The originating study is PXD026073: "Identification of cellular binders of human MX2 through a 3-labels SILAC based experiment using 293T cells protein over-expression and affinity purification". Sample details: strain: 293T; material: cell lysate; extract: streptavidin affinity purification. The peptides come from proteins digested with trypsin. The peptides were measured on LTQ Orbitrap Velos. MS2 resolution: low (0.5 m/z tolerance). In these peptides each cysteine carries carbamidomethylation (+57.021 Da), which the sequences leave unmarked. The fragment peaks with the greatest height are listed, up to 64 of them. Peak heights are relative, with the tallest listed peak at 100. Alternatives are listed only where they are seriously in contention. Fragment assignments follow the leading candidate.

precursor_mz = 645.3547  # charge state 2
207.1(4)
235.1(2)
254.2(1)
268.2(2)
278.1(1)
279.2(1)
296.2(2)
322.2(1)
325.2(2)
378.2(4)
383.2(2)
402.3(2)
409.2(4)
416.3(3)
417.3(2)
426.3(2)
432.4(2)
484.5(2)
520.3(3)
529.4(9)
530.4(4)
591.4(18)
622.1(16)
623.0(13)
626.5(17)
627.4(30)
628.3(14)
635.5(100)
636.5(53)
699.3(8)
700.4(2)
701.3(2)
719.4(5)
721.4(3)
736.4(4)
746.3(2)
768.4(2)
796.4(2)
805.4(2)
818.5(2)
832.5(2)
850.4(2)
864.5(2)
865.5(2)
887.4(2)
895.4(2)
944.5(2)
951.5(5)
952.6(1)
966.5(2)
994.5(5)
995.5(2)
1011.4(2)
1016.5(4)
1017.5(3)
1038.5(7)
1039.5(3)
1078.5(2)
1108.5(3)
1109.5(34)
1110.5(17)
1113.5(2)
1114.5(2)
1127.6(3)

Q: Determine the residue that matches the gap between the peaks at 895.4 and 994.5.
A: The gap is 99.1, which matches valine (V), residue mass 99.1.

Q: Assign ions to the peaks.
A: 591.4 is y5, 235.1 is b2 +SF, 322.2 is b3 +S, 409.2 is b4 +S, 699.3 is b6 +QR[Label:13C(6)], 796.4 is b7 +P, 895.4 is b8 +V, 994.5 is b9 +V, 1109.5 is b10 +D, 378.2 is y3-NH3, 736.4 is y6-NH3, 864.5 is y7-NH3, 951.5 is y8-NH3, 1038.5 is y9-NH3, 207.1 is a2, 700.4 is b6 iso1, 952.6 is y8-NH3 iso1, 995.5 is b9 iso1, 1039.5 is y9-NH3 iso1, 1110.5 is b10 iso1

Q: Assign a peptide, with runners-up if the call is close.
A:
* SFSSQR[Label:13C(6)]PVVDR[Label:13C(6)] - almost certain, 99%